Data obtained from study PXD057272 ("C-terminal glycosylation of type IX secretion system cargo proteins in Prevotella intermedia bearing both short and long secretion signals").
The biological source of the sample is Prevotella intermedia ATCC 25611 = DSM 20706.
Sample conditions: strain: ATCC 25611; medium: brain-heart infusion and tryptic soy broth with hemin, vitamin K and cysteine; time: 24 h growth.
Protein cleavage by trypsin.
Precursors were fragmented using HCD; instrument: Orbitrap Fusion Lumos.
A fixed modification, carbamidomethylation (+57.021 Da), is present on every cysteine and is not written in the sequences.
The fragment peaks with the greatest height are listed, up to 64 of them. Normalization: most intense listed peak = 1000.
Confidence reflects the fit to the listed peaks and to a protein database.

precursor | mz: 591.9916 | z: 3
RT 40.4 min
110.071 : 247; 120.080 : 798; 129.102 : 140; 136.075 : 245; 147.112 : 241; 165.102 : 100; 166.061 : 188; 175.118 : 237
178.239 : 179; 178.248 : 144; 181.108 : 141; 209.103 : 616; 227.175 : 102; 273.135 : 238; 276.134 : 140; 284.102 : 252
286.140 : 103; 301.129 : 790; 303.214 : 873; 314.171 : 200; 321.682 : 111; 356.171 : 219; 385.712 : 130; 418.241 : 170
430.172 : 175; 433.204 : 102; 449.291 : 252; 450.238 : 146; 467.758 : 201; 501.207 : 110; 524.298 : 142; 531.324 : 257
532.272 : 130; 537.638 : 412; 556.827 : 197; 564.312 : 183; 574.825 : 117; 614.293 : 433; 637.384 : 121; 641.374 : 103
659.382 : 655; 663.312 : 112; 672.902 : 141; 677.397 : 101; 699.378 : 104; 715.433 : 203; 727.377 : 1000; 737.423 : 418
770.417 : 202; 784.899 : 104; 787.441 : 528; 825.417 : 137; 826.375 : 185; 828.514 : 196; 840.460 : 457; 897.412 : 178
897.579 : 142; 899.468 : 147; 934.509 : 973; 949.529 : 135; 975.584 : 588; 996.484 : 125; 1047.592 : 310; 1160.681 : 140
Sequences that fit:
1. YHEALLIFQQLDKR	firm
Modifications: none
Elemental formula: C82H128N22O22
Calculated mass: 1772.9574 Da
Order not shown by the fragments: none
Peak annotations:
| m/z | ion |
|---|---|
| 110.07 | immonium H |
| 120.08 | immonium F |
| 136.08 | immonium Y |
| 175.12 | y1 |
| 227.18 | internal-LL |
| 273.14 | a2 |
| 276.13 | internal-FQ |
| 301.13 | b2 |
| 303.21 | y2 |
| 314.17 | internal-EAL |
| 321.68 | y5-NH3++ |
| 385.71 | y6-NH3++ |
| 418.24 | y3 |
| 430.17 | b3 |
| 467.76 | y7++ |
| 501.21 | b4 |
| 524.30 | y8++ |
| 531.32 | y4 |
| 537.64 | y13+++ |
| 614.29 | b5 |
| 637.38 | y10++ |
| 641.37 | y5-H2O |
| 659.38 | y5 |
| 672.90 | y11++ |
| 699.38 | a6 |
| 727.38 | b6 |
| 737.42 | y12++ |
| 770.42 | y6-NH3 |
| 787.44 | y6 |
| 840.46 | b7 |
| 934.51 | y7 |
| 1047.59 | y8 |
| 1160.68 | y9 |
Probable second peptide in the scan: DGLAYMVDGNK (2+, m/z 591.78): y1 147.11, b3 286.14, y4 433.20, y5 532.27, y6 663.31, y7 826.38, y8 897.41